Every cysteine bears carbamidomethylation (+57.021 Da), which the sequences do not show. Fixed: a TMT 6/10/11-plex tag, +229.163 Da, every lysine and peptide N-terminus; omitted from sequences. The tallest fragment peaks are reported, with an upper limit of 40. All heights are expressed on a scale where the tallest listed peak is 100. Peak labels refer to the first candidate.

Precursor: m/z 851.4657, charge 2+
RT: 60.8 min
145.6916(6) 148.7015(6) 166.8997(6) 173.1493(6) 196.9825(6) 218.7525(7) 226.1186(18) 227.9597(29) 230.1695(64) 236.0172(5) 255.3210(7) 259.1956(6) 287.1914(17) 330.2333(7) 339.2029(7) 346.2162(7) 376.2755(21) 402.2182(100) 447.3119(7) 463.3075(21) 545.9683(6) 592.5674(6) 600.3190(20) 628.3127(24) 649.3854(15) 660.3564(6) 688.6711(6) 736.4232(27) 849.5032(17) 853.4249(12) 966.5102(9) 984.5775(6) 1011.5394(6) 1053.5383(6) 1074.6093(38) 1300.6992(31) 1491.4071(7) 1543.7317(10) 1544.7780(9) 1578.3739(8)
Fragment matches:
- PQ internal, 226.1186
- tag ion, 230.1695
- a1, 259.1956
- b1, 287.1914
- PQI internal, 339.2029
- y1, 376.2755
- b2, 402.2182
- y2, 463.3075
- a4, 600.3190
- b4, 628.3127
- y3, 649.3854
- y4, 736.4232
- y5, 849.5032
- b6, 853.4249
- b7, 966.5102
- b8, 1053.5383
- y7, 1074.6093
- y9, 1300.6992
Putative IDs:
* GDPEPQISWSK (0.99)
PTMs: only the fixed ones
Formula: C71[13C]8H122N16[15N]2O23
Theoretical neutral mass: 1700.9139 Da
Error: +1.7 ppm
Intensity explained: 73%
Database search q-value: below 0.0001
From protein: Bent, isoform F (bt, D1YSG0)
Position in protein: 8657-8667
Stretches of unproven order: P3-E4, P5-Q6

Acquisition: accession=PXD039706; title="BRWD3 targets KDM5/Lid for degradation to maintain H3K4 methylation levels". The sample is from Drosophila melanogaster. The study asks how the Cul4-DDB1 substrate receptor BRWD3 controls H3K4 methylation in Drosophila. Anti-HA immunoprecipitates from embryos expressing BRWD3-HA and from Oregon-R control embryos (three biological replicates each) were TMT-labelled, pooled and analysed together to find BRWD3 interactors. Conditions of this sample: material: embryos; time: 18-24 h after egg laying; extract: anti-HA immunoprecipitation; mixed conditions: BRWD3-HA IP and Oregon-R control IP, 3 replicates each. Enzyme used for proteolysis: trypsin. Which instrument and fragmentation? Orbitrap Fusion and HCD.